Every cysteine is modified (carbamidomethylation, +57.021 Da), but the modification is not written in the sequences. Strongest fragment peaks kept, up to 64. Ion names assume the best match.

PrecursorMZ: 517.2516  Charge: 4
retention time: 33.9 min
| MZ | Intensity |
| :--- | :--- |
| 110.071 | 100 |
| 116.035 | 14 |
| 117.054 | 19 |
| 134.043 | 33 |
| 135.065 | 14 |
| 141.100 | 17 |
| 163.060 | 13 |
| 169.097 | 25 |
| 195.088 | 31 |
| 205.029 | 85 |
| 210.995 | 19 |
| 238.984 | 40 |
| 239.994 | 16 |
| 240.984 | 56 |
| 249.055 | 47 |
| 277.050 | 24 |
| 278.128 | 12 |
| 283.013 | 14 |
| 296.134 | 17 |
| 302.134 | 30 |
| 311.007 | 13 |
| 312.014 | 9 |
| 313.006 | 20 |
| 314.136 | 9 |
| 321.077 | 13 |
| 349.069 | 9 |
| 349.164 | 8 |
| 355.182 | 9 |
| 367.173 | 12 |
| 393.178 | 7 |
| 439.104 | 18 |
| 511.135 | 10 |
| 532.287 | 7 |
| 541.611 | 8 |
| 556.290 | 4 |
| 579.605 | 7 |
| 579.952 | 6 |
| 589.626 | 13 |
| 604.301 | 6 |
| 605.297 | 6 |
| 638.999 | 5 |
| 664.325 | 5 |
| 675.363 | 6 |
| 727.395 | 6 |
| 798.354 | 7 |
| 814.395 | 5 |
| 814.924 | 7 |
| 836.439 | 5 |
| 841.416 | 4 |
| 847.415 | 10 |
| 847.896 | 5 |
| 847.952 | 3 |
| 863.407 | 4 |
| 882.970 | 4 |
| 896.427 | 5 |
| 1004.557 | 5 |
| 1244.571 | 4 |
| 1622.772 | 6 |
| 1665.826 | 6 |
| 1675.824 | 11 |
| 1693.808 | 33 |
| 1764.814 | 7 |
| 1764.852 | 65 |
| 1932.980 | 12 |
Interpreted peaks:
- H immonium, 110.071
- y(1)-H2O, 116.035
- y(1), 134.043
- b(2), 195.088
- b(3)-H2O, 278.128
- b(3), 296.134
- y(3), 302.134
- b(4)-H2O, 349.164
- b(4), 367.173
- y(17)-H2O++, 841.416
- b(17)++, 847.415
- b(9), 896.427
- b(16), 1622.772
- a(17), 1665.826
- b(17)-H2O, 1675.824
- b(17), 1693.808
- b(18), 1764.852
- b(20), 1932.980
Top candidate: HGTAHTGPHGHHRPAAAAPAD
Confidence: highly likely, 85%
Chemical formula: C87H128N34O26
Theoretical neutral mass: 2064.9739 Da
Precursor mass error: +1.6 ppm
Explained intensity: 39%
Cleavages seen: 8 of 20

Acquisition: Experimental condition: organism: Hordeum vulgare; material: seed embryo; extract: phosphopeptide enrichment (HAMMOC). Proteolysis: trypsin. The instrument was TripleTOF 5600.